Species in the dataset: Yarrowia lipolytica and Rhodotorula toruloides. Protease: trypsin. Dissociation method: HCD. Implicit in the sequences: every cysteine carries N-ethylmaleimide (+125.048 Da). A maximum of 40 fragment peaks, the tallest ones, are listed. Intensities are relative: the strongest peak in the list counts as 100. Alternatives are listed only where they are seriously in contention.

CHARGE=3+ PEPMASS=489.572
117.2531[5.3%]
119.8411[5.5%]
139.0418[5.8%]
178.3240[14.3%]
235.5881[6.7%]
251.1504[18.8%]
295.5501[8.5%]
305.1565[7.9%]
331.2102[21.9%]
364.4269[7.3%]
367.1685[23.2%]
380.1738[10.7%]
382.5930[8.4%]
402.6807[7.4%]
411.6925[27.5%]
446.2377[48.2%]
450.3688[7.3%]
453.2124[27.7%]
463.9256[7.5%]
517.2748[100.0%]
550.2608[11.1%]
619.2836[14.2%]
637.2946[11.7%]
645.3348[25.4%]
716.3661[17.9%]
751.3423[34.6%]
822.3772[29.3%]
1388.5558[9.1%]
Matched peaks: y5 (517.2748), y4 (446.2377), b7 (751.3423), b8 (822.3772), b4 (453.2124), b8²⁺ (411.6925), y6 (645.3348), b7-H2O²⁺ (367.1685), y3 (331.2102), b2 (251.1504), y7 (716.3661), b6-H2O (619.2836), b6 (637.2946), b5 (550.2608), b8-H2O²⁺ (402.6807)
Candidates: {"IHSDPSNAQAN[Deamidated]GVR": "99%"}
Calculated mass: 1465.6910 Da; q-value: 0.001; Protein: Profilin (FGENESH: predicted gene_10.13, A0A061AKI4); Order not shown by the fragments: I1-H2, S3-D4, G12-R14